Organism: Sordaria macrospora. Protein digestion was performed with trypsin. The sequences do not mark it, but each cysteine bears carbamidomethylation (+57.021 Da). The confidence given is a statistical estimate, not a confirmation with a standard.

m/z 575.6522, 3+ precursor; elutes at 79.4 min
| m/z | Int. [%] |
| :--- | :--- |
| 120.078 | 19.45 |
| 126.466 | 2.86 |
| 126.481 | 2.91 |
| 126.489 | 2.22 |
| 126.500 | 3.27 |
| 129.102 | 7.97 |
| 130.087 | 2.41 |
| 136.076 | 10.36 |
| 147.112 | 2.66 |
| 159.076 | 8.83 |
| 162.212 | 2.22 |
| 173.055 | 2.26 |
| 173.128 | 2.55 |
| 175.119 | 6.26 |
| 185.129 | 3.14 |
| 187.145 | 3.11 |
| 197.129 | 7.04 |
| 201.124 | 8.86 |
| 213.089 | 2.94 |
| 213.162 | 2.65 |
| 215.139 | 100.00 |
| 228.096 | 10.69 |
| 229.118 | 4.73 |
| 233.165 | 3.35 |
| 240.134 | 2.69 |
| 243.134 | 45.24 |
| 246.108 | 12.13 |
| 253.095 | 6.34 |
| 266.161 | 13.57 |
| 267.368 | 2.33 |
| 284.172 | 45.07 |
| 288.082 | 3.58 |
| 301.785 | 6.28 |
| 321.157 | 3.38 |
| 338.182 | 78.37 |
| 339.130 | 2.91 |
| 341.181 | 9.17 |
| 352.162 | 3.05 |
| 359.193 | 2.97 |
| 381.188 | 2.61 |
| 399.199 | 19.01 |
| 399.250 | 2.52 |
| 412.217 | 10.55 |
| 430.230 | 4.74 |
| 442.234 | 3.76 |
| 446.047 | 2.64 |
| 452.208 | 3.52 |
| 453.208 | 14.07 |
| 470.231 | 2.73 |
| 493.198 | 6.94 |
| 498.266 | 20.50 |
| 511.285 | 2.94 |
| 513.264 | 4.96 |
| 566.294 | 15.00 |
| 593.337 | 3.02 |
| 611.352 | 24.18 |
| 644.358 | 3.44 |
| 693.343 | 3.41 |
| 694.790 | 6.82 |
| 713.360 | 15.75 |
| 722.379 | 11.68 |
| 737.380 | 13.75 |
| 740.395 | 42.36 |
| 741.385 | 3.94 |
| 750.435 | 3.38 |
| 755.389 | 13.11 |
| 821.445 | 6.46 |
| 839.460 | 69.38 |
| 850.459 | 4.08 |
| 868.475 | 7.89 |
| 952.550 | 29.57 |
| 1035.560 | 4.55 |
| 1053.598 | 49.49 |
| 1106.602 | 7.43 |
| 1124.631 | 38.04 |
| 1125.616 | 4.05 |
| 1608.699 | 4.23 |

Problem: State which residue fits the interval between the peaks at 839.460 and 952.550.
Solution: That is a gap of 113.090, so it matches leucine or isoleucine (L/I) (residue mass 113.084).

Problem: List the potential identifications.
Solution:
1. LETGSLATIVEIVDHK [99%]

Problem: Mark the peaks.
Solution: 147.112 y1, 284.172 y2, 399.199 y3, 498.266 y4, 611.352 y5, 740.395 y6, 839.460 y7, 952.550 y8, 1053.598 y9, 1124.631 y10, 243.134 b2, 129.102 y1-H2O, 130.087 y1-NH3, 266.161 y2-H2O, 381.188 y3-H2O, 593.337 y5-H2O, 722.379 y6-H2O, 821.445 y7-H2O, 755.389 b8-H2O, 868.475 b9-H2O, 215.139 a2, 159.076 int(TG), 173.128 int(SL-CO), 185.129 int(LA), 201.124 int(SL), 228.096 int(TGS-H2O), 229.118 int(VE), 246.108 int(TGS), 253.095 int(DH), 352.162 int(VDH), 359.193 int(TGSL)

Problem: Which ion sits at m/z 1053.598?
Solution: The signal at m/z 1053.598 is annotated y9: the last 9 residues (TIVEIVDHK), charge 1+.

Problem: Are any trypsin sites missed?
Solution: No, none.

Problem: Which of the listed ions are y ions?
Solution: y1, y2, y3, y4, y5, y6, y7, y8, y9 and y10.